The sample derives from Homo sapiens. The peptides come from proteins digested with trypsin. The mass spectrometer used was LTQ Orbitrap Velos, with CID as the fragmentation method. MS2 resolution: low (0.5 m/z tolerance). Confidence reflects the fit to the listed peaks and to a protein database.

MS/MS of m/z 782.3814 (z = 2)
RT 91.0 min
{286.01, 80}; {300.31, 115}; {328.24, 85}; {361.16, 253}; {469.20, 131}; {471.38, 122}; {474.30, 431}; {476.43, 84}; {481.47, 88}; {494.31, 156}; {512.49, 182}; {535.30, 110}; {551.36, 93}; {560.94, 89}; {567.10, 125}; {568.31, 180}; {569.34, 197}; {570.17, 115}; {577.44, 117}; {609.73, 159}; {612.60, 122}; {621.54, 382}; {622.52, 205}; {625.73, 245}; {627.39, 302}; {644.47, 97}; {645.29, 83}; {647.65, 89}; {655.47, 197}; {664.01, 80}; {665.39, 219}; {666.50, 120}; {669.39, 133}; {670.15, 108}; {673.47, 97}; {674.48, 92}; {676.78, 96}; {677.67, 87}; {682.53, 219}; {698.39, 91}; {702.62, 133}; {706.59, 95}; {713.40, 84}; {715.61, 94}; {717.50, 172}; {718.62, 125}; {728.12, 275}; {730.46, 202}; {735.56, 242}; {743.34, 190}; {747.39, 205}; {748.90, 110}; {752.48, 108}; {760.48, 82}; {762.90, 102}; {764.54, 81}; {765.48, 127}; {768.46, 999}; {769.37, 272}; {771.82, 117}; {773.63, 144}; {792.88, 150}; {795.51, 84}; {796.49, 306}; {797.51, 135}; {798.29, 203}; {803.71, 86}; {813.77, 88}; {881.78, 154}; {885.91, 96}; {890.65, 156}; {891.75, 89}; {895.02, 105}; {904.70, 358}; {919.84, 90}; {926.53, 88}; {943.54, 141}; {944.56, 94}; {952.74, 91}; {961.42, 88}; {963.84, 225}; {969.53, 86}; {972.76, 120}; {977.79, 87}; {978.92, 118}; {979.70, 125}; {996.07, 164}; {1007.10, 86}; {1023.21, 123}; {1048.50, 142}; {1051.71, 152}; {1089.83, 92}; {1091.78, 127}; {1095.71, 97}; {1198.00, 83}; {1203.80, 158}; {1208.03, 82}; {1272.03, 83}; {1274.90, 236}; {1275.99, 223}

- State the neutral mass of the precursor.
  Taking the proton mass 1.00728 off the m/z and then multiplying by 2 gives 1562.748 Da.

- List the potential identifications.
  (pyro)-QQQNSNIFFLADR (99%)

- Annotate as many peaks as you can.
  361.16 is y(3), 474.30 is y(4), 551.36 is b(5)-H2O, 569.34 is b(5), 621.54 is y(5), 622.52 is y(5) iso1, 665.39 is b(6)-H2O, 666.50 is b(6)-H2O iso1, 768.46 is y(6), 769.37 is y(6) iso1, 773.63 is prec-H2O 2+, 796.49 is b(7), 797.51 is b(7) iso1, 881.78 is y(7), 926.53 is b(8)-NH3, 943.54 is b(8), 944.56 is b(8) iso1, 1203.80 is b(10)